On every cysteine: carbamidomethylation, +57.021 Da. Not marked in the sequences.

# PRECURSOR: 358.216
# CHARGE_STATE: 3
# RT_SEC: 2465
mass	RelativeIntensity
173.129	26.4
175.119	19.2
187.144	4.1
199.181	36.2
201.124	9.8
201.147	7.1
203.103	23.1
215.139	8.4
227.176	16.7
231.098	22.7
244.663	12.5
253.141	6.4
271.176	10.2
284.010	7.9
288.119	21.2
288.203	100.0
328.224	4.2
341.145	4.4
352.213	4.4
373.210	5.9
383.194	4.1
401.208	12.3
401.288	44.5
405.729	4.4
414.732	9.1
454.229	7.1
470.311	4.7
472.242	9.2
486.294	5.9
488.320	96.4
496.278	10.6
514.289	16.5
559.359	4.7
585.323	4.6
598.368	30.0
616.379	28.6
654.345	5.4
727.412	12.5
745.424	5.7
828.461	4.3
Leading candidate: IITEGASILR
Reliability: high, 99%
Close rivals: -
Modifications: none
Calculated mass: 1071.6288 Da
Bonds covered: 8 of 9
Source protein: Protein phosphatase 3 catalytic subunit alpha (PPP3CA, Q08209)
Residues: 64-73
Protein's organism: Homo sapiens
Observed mass: 1071.626 Da
Stretches of unproven order: none
Fragment ions: internal SI-CO at 173.13 | y1 at 175.12 | internal IT-CO at 187.14 | a2 at 199.18 | internal SI at 201.12 | y3^2 at 201.15 | internal TE-CO at 203.10 | internal IT at 215.14 | b2 at 227.18 | internal TE at 231.10 | y4^2 at 244.66 | y2-NH3 at 271.18 | internal TEG at 288.12 | y2 at 288.20 | b3 at 328.22 | prec-H2O^3 at 352.21 | y3 at 401.29 | y8-H2O^2 at 414.73 | y4-H2O at 470.31 | a5 at 486.29 | y4 at 488.32 | b5-H2O at 496.28 | b5 at 514.29 | y5 at 559.36 | b6 at 585.32 | y6-H2O at 598.37 | y6 at 616.38 | b7-H2O at 654.35 | y7-H2O at 727.41 | y7 at 745.42 | y8-H2O at 828.46

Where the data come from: Sample source (organism): Homo sapiens. Proteolytic enzyme: trypsin. The experiment used HCD for fragmentation.